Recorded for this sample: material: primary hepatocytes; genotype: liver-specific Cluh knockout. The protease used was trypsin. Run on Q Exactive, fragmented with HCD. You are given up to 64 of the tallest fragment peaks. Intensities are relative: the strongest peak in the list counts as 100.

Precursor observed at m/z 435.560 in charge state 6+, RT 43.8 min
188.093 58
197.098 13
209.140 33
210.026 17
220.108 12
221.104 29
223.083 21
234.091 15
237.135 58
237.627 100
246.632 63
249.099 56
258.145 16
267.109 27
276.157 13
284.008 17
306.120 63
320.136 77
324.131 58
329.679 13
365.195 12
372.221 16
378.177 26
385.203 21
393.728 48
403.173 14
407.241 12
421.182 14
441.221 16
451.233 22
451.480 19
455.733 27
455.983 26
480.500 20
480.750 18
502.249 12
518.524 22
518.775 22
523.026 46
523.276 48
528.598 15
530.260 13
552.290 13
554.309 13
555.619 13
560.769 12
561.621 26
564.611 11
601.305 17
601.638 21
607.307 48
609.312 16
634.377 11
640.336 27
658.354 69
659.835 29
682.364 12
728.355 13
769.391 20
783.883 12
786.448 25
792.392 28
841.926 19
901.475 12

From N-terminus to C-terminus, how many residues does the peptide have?
Peptide length = 24 residues.

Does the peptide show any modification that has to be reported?
None.

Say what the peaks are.
internal VH-28 at 209.140, internal VH at 237.135, b2-18 at 249.099, y2-18 at 258.145, b2 at 267.109, y2 at 276.157, b3-18 at 306.120, b3 at 324.131, y5^2+ at 329.679, internal HVGA at 365.195, y6^2+ at 393.728, b4-18 at 403.173, internal GLVH at 407.241, b4 at 421.182, y14^3+ at 528.598, y9^2+ at 552.290, y15^3+ at 561.621, y16^3+ at 607.307, y10^2+ at 609.312, y17^3+ at 640.336, y5 at 658.354, y11^2+ at 659.835, y12^2+ at 728.355, y14-17^2+ at 783.883, y6 at 786.448, y14^2+ at 792.392, y15^2+ at 841.926, y7 at 901.475

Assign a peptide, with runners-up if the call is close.
- EHGPVGLVHVGAHTNTTDKPREEK (99%)

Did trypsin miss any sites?
1: after R21.